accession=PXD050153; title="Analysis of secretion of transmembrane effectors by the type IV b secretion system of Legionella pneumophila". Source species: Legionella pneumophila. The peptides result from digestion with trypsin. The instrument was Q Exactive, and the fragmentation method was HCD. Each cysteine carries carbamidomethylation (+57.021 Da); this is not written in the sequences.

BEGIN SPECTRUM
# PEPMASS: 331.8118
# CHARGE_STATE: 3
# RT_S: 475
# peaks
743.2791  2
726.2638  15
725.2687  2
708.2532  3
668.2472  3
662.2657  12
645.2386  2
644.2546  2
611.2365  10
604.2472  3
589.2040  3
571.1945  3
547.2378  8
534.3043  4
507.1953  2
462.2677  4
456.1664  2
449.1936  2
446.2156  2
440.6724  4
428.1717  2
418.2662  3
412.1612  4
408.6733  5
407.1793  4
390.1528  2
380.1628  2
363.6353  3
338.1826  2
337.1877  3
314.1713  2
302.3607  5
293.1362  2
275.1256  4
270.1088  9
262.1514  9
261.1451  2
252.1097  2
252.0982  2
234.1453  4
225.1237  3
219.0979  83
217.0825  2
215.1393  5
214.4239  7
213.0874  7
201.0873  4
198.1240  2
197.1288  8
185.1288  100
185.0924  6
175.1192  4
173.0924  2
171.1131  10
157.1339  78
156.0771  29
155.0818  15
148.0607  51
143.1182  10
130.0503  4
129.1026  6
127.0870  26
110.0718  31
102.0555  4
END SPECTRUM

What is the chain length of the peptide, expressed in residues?
A total of 9 residues.

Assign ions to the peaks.
110.0718 (H immonium); 143.1182 (a2+); 156.0771 (y1+); 171.1131 (b2+); 275.1256 (y2-H2O+); 293.1362 (y2+); 363.6353 (y6++); 380.1628 (y7-CH4SO++); 390.1528 (y3-NH3+); 407.1793 (y3+); 408.6733 (y8-CH4SO++); 412.1612 (y7++); 440.6724 (y8++); 547.2378 (y5-CH4SO+); 611.2365 (y5+); 662.2657 (y6-CH4SO+); 708.2532 (y6-H2O+); 726.2638 (y6+)

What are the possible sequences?
LGPDGM[+15.9949]NHH
Estimated probability: 0.99
Other candidates: none close

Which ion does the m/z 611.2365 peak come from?
mz=611.2365; ion=y5+; description=the last 5 residues (GMNHH), charge 1+

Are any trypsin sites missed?
No.